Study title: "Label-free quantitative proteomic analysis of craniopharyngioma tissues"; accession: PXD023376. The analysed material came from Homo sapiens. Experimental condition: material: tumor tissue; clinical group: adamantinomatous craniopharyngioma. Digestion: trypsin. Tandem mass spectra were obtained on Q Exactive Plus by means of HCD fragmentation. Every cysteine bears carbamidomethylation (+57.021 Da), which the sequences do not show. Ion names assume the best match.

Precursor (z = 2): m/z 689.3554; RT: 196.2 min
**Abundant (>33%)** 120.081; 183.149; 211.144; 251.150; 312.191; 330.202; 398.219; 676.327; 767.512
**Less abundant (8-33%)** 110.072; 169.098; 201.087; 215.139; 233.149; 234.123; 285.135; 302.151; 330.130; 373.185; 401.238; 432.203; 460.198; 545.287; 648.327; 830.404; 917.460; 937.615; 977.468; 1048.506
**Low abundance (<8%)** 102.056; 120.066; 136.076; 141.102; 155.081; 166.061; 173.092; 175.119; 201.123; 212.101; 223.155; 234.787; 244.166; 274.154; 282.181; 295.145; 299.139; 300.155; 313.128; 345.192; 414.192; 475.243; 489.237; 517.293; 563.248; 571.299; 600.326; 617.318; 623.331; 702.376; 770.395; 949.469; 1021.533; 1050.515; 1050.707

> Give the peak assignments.
183.149: internal PL-CO
211.144: internal PL
120.081: F immonium
330.202: y3
251.150: b2
312.191: y3-H2O
676.327: b5
398.219: b3
1048.506: b9
545.287: b4
830.404: b7
233.149: y2
977.468: b8
215.139: y2-H2O
110.072: H immonium
373.185: internal PGFA
401.238: y4
169.098: internal AP
302.151: internal PGF
648.327: a5
432.203: internal HFF
285.135: internal HF
702.376: y7
282.181: internal APL
102.056: y1-H2O
517.293: a4
949.469: a8
223.155: a2
155.081: internal PG
489.237: b8 2+
120.066: y1
141.102: internal AP-CO
295.145: internal FF

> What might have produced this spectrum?
LHFFMPGFAPLT
Probability: 0.99
Alternatives: none in contention

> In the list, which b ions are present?
b2, b3, b4, b5, b7, b8 and b9.